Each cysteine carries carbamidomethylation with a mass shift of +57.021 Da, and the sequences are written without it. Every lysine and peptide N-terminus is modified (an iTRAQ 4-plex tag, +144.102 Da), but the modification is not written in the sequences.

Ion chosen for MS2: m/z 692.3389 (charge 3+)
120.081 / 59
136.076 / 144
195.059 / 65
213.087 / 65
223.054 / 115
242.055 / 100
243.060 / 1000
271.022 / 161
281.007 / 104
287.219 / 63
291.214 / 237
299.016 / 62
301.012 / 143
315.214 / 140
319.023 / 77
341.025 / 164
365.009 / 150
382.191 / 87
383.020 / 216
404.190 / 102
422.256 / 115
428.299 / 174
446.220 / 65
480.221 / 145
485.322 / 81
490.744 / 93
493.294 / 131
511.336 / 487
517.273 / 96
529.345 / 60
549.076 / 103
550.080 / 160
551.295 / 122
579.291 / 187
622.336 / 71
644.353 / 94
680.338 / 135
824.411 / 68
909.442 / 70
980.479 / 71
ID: SGDLYTQAAEAAMEAMK (99%)
PTMs: only the fixed ones
Elemental formula: C82[13C]6H143N21[15N]2O30S2
Monoisotopic mass: 2073.9955 Da
Intensity explained: 21%
Source protein: Eukaryotic elongation factor 2 kinase (Eef2k, O08796)
Position in protein: 688-704
Taxon: Mus musculus
Neutral mass: 2073.995 Da
Stretches of unproven order: S1-D3, T6-Q7, A9-A11, A12-M13
Fragment matches:
* 136.076 = immonium Y
* 291.214 = y(1)
* 404.190 = b(3)
* 422.256 = y(2)
* 493.294 = y(3)
* 517.273 = b(4)
* 622.336 = y(4)
* 680.338 = b(5)
* 824.411 = y(6)
* 909.442 = b(7)
* 980.479 = b(8)

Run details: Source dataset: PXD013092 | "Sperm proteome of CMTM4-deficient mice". Source species: Mus musculus. Conditions of this sample: material: sperm; itraq mix: Cmtm4 knockout and wild type. Proteolysis: trypsin. The instrument was Q Exactive.